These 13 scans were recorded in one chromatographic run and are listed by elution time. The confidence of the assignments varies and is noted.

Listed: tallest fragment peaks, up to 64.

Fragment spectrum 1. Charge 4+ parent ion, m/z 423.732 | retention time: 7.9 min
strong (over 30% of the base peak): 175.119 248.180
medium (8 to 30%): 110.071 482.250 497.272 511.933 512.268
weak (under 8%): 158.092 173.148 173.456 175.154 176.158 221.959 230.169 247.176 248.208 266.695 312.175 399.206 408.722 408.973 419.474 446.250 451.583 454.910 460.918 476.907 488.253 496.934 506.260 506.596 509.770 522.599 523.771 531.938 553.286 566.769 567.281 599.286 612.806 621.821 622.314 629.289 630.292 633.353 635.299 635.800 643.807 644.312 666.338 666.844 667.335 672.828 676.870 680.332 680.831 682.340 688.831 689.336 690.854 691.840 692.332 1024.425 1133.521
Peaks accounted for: none
Peptide matches: no reliable match
Observed mass: 1690.899 Da

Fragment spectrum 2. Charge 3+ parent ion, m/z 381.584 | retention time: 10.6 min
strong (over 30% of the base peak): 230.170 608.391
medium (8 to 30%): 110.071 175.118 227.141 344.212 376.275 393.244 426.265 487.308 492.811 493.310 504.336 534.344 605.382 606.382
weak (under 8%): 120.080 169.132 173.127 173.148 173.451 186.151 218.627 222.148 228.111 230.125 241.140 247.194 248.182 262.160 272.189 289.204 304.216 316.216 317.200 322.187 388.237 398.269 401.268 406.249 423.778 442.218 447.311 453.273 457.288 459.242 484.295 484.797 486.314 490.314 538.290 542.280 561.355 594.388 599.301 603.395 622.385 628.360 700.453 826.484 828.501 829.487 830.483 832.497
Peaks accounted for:
376.28	y1 +K[+229.1629]
504.34	y3 +AG
603.40	y4 +V
700.45	y5 +P
344.21	b1 +[+229.1629]-N
487.31	y3-NH3
316.22	a1
230.17	tag ion
Peptide matches: {"[+229.1629]-NVPVAGK[+229.1629]": "70%"}
Observed mass: 1141.730 Da

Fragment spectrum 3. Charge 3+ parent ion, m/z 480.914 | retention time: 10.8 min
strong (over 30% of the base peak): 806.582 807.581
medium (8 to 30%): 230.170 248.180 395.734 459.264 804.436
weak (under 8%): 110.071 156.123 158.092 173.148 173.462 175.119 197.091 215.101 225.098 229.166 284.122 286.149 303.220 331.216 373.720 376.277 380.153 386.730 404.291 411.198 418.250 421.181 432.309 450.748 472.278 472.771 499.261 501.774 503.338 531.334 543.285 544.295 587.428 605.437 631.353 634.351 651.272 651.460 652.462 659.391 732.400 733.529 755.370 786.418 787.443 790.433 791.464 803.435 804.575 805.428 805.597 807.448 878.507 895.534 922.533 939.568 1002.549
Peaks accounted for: none
Peptide matches: none found
Observed mass: 1439.720 Da

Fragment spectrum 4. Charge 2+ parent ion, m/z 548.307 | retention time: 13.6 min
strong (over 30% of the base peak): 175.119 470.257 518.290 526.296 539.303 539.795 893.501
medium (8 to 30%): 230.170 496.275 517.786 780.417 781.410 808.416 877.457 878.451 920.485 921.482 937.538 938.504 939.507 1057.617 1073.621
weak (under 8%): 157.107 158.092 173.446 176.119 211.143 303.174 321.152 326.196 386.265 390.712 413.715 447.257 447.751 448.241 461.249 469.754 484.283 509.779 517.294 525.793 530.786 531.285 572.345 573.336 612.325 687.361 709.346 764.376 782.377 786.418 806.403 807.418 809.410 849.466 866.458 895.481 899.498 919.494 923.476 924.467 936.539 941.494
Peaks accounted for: none
Peptide matches: not identified
Observed mass: 1094.599 Da

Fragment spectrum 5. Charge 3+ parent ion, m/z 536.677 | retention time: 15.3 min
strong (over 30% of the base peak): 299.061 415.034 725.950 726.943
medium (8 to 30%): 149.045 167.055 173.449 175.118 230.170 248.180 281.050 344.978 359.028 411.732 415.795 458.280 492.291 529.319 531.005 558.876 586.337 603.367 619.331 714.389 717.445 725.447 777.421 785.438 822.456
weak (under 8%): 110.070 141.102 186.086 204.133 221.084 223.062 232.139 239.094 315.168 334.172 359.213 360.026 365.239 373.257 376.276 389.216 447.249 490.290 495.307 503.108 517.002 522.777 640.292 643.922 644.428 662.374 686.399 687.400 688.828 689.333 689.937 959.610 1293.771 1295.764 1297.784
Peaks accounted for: none
Peptide matches: not identified
Observed mass: 1607.009 Da

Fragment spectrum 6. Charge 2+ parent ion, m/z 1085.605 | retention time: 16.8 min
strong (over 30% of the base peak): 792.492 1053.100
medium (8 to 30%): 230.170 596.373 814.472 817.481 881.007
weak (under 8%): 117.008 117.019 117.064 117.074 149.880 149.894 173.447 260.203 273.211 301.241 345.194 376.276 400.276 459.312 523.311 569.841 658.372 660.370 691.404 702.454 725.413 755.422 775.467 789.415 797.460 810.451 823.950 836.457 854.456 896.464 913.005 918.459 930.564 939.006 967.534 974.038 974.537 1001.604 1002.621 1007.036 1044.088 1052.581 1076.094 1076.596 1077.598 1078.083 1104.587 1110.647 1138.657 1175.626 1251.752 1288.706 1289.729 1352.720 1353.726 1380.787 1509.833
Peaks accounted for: none
Peptide matches: no peptide assigned
Observed mass: 2169.195 Da

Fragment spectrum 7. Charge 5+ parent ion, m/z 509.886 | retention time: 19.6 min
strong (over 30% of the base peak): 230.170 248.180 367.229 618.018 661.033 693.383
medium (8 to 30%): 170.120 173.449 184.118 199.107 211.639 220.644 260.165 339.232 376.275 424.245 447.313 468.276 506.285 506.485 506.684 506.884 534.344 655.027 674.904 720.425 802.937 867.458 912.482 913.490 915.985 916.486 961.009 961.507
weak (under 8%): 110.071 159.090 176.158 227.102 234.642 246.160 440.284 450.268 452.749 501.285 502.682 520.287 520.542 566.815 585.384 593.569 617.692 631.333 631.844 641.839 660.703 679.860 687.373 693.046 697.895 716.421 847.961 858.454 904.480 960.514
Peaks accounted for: none
Peptide matches: unknown
Observed mass: 2544.394 Da

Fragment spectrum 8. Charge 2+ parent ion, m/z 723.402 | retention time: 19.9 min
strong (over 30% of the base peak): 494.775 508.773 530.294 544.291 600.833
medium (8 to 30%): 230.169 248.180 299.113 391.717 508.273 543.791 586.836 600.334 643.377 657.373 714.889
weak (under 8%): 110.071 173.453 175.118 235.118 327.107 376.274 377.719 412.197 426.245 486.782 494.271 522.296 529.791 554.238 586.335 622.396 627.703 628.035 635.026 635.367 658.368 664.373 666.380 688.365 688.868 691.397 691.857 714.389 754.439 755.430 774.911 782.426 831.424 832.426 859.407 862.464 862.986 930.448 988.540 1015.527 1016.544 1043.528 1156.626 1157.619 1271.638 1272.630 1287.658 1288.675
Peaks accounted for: none
Peptide matches: no peptide assigned
Observed mass: 1444.789 Da

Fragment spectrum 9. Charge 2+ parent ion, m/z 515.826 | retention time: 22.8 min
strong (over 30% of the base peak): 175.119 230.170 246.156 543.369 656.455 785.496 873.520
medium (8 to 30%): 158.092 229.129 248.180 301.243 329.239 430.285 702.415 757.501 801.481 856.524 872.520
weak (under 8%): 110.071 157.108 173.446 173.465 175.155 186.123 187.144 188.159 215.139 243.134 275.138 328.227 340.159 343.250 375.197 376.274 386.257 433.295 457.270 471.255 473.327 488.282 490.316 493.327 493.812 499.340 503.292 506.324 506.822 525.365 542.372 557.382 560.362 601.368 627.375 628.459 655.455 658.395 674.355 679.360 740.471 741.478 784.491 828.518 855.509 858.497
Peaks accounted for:
175.12	y1 +R
246.16	y2 +A
375.20	y3 +E
488.28	y4 +L
601.37	y5 +I
702.42	y6 +T
329.24	b1 +[+229.1629]-V
430.29	b2 +T
543.37	b3 +I
656.46	b4 +L
785.50	b5 +E
157.11	y1-H2O
158.09	y1-NH3
229.13	y2-NH3
471.26	y4-NH3
301.24	a1
628.46	a4
757.50	a5
506.82	precursor-H2O^2
187.14	internal-TI-CO
215.14	internal-TI
243.13	internal-LE
230.17	tag ion
Peptide matches: {"[+229.1629]-VTILEAR": "85%"}
Chemical formula: C43[13C]4H84N11[15N]O13 | Monoisotopic mass: 1029.6385 Da | Observed mass: 1029.637 Da | Order taken from the database: none

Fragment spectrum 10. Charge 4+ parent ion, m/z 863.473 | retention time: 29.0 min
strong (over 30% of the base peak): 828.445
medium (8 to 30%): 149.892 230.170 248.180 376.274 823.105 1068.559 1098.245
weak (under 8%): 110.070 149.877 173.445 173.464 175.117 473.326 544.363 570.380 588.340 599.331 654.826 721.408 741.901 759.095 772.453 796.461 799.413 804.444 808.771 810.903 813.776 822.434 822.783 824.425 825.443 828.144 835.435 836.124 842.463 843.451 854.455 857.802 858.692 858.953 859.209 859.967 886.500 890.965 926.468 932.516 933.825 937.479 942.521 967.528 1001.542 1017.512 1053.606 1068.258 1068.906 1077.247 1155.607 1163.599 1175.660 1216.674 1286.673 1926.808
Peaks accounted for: none
Peptide matches: no peptide assigned
Observed mass: 3449.863 Da

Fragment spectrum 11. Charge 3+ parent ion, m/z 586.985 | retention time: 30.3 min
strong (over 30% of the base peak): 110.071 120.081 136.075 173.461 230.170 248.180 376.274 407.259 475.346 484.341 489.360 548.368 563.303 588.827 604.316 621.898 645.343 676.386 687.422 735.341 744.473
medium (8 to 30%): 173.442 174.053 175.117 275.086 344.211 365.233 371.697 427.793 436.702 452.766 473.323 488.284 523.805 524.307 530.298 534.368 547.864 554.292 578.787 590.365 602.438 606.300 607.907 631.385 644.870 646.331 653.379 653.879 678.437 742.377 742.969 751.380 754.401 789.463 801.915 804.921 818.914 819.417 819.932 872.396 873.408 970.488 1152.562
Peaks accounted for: none
Peptide matches: none found
Observed mass: 1757.933 Da

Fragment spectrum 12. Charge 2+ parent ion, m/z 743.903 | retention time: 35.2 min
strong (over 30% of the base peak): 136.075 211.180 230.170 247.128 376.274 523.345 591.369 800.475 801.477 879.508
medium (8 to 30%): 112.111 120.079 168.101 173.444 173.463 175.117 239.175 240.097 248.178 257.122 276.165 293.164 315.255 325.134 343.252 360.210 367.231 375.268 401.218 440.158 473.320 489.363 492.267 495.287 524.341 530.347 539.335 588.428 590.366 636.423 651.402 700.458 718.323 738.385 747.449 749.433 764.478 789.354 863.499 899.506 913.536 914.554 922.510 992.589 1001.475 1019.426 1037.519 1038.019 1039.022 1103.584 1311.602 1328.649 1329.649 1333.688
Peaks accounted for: none
Peptide matches: unidentified
Observed mass: 1485.791 Da

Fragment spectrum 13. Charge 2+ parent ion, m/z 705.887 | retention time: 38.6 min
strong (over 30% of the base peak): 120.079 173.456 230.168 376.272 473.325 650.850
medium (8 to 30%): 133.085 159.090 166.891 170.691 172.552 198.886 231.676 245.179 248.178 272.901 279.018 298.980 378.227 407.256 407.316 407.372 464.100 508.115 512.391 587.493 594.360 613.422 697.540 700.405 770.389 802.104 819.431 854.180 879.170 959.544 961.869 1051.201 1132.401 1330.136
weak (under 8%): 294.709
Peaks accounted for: none
Peptide matches: unknown
Observed mass: 1409.759 Da

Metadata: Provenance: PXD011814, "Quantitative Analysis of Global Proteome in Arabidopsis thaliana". organism=Arabidopsis thaliana. Liquid nitrogen grinding, urea lysis, TCA precipitation, trypsin digestion, TMT 6-plex labelling, high pH RP-HPLC into 18 fractions, nanoLC-MS/MS on Q Exactive with EASY-nLC 1000. Recorded for this sample: material: seedling. The digestion used trypsin. MS instrument: Q Exactive | fragmentation: HCD.